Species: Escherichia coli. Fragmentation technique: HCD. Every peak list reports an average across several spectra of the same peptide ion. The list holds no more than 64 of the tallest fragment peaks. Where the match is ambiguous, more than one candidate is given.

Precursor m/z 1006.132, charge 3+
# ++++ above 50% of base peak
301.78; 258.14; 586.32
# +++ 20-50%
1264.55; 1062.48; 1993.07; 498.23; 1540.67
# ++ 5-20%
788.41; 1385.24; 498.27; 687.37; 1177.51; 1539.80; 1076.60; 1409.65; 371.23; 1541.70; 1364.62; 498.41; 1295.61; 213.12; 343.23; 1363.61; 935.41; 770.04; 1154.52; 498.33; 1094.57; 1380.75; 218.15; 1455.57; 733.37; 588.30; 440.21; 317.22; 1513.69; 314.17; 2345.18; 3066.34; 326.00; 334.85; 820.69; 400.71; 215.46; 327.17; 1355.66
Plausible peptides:
1. SAVIEC(+57.02)ADAAHGLGGMIVSDGGC(+57.02)TTPGDVAK 0.90
Modified residues: carbamidomethylation on C6 and carbamidomethylation on C23; Chemical formula: C123H202N36O46S3; Explained intensity: 51%; Cleavages seen: 14 of 30; Protein match: GMP reductase (guaC, P60560); Protein positions: 200-230; Taxon: Escherichia coli; Order taken from the database: S1-V3, E5-L13, G21-C23, P26-D28, A30-K31
Explained peaks: 258.14 (b3), 586.32 (y6), 1264.55 (y13), 1062.48 (y11), 1540.67 (b16), 788.41 (y8), 687.37 (y7), 1177.51 (y12), 1409.65 (b15), 371.23 (b4), 1541.70 (b16 isotope), 1364.62 (y14 isotope), 1295.61 (b13), 343.23 (a4), 1363.61 (y14), 218.15 (y2), 440.21 (internal-PGDVA), 317.22 (y3)